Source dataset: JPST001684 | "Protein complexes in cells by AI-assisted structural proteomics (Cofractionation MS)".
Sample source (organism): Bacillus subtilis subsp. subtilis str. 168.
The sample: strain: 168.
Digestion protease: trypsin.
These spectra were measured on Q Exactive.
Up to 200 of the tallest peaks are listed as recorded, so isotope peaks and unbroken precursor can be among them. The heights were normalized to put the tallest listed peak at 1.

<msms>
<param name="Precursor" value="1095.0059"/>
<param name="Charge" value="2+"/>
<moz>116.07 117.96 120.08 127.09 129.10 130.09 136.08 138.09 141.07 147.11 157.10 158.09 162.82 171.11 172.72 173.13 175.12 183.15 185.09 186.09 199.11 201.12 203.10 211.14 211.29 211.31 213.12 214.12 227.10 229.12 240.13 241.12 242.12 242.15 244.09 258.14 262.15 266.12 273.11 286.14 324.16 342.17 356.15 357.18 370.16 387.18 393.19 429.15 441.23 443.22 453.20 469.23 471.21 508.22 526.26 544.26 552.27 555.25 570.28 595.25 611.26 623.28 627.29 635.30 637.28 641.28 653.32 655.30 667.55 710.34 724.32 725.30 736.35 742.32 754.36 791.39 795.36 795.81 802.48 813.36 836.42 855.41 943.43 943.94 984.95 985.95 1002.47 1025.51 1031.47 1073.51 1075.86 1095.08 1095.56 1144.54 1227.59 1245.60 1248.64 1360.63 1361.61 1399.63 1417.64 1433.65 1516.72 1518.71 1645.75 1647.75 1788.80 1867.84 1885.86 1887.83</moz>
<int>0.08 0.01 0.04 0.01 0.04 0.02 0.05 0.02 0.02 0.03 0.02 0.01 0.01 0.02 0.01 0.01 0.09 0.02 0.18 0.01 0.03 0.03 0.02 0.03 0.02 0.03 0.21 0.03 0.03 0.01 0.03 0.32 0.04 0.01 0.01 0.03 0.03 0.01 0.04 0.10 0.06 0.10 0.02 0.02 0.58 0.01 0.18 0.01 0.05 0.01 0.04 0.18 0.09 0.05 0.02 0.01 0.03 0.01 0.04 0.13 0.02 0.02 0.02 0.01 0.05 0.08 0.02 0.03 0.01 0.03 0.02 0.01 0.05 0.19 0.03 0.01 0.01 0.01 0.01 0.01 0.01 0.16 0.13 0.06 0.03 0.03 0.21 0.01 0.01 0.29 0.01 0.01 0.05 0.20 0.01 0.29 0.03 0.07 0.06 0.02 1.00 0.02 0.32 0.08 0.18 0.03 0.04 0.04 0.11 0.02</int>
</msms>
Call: TTTPE[+14.0157]EVGDTAAFLFSDMSR (prob. 90%)
Modifications: methylation on E5; Monoisotopic mass: 2187.9994 Da; Error: -1.0 ppm; Intensity explained: 81%; Protein's organism: Bacillus subtilis; Observed mass: 2187.997 Da
Fragment ions: imm F = 120.08; internal-VG-CO = 129.10; internal-VG = 157.10; y(1)-NH3 = 158.09; internal-TP-CO = 171.11; y(1) = 175.12; b(2)-H2O = 185.09; internal-TP = 199.11; internal-EV-CO = 201.12; b(2) = 203.10; internal-PE[+14.0157]-CO = 213.12; internal-EV = 229.12; internal-PE[+14.0157] = 241.12; internal-PE[+14.0157] isotope = 242.12; y(2) = 262.15; internal-E[+14.0157]E = 273.11; b(3)-H2O = 286.14; internal-TPE[+14.0157]-H2O = 324.16; internal-TPE[+14.0157] = 342.17; internal-PE[+14.0157]E = 370.16; y(3) = 393.19; internal-TTPE[+14.0157] = 443.22; internal-PE[+14.0157]EV = 469.23; internal-TPE[+14.0157]E = 471.21; y(4) = 508.22; b(5) = 544.26; y(5) = 595.25; internal-PE[+14.0157]EVGD = 641.28; b(6)-H2O = 655.30; y(6)-NH3 = 725.30; y(6) = 742.32; b(7)-H2O = 754.36; y(7) = 855.41; y(17)^2+ = 943.43; y(17)^2+ isotope = 943.94; y(18)-H2O^2+ = 984.95; y(8) = 1002.47; y(9) = 1073.51; y(10) = 1144.54; y(11)-H2O = 1227.59; y(11) = 1245.60; y(12) = 1360.63; y(13)-H2O = 1399.63; y(13) = 1417.64; y(14) = 1516.72; y(15) = 1645.75; y(16) = 1788.80; y(17)-H2O = 1867.84; y(17) = 1885.86